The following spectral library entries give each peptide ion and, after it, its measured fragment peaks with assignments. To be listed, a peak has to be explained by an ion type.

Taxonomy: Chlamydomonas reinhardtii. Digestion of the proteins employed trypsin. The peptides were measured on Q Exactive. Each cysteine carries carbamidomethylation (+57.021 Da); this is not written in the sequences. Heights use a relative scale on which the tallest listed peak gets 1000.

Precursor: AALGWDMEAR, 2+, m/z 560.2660
BEGIN PEAKS
86.10, 1000 <Imm-L/I>
115.09, 171 <a_2>
143.08, 201 <b_2>
159.09, 133 <Imm-W>
171.11, 52 <internal-LG>
175.12, 73 <y_1>
242.15, 40 <internal-ALG>
244.11, 36 <internal-GW>
246.16, 116 <y_2>
256.17, 40 <b_3>
313.19, 55 <b_4>
506.24, 146 <y_4>
621.27, 188 <y_5>
807.34, 115 <y_6>
864.37, 354 <y_7>
977.45, 46 <y_8>
END PEAKS
Confidence: near certain, 99%

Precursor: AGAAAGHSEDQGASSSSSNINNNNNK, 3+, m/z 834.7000
BEGIN PEAKS
175.07, 76 <internal-SS>
198.09, 64 <internal-GAS-H2O>
200.10, 282 <b_3>
202.08, 97 <internal-SN>
216.10, 69 <internal-GAS>
229.09, 87 <internal-NN>
243.15, 146 <y_2-H2O>
244.09, 209 <internal-DQ>
261.16, 237 <y_2>
271.14, 146 <b_4>
289.11, 66 <internal-SSN>
301.12, 52 <internal-DQG>
314.18, 76 <a_5>
342.18, 115 <b_5>
343.14, 47 <internal-NNN>
358.17, 63 <y_3-NH3>
372.15, 77 <internal-DQGA>
375.20, 199 <y_3>
402.20, 45 <internal-SSNI>
457.18, 49 <internal-NNNN>
469.17, 57 <internal-HSED>
472.21, 95 <y_4-NH3>
489.24, 321 <y_4>
498.21, 110 <b_11^2+>
508.26, 54 <a_7>
517.72, 77 <b_12-H2O^2+>
526.72, 345 <b_12^2+>
536.26, 126 <b_7>
553.24, 146 <b_13-H2O^2+>
562.24, 91 <b_13^2+>
586.26, 89 <y_5-NH3>
596.75, 91 <b_14-H2O^2+>
597.24, 65 <b_14-NH3^2+>
603.28, 314 <y_5>
605.76, 53 <b_14^2+>
623.29, 52 <b_8>
640.27, 48 <b_15-H2O^2+>
700.31, 229 <y_6-NH3>
717.33, 1000 <y_6>
752.33, 142 <b_9>
813.39, 70 <y_7-NH3>
830.41, 306 <y_7>
867.36, 276 <b_10>
884.38, 59 <b_20-H2O^2+>
927.44, 58 <y_8-NH3>
944.45, 343 <y_8>
995.41, 251 <b_11>
1014.46, 124 <y_9-NH3>
1031.49, 302 <y_9>
1034.42, 45 <b_12-H2O>
1052.44, 261 <b_12>
1101.49, 115 <y_10-NH3>
1105.47, 59 <b_13-H2O>
1118.52, 320 <y_10>
1123.48, 479 <b_13>
1187.55, 46 <y_11-H2O>
1188.54, 58 <y_11-NH3>
1192.51, 127 <b_14-H2O>
1205.55, 237 <y_11>
1210.52, 103 <b_14>
1275.57, 50 <y_12-NH3>
1279.54, 76 <b_15-H2O>
1292.59, 148 <y_12>
1297.53, 93 <b_15>
1379.62, 132 <y_13>
END PEAKS
Confidence: near certain, 99%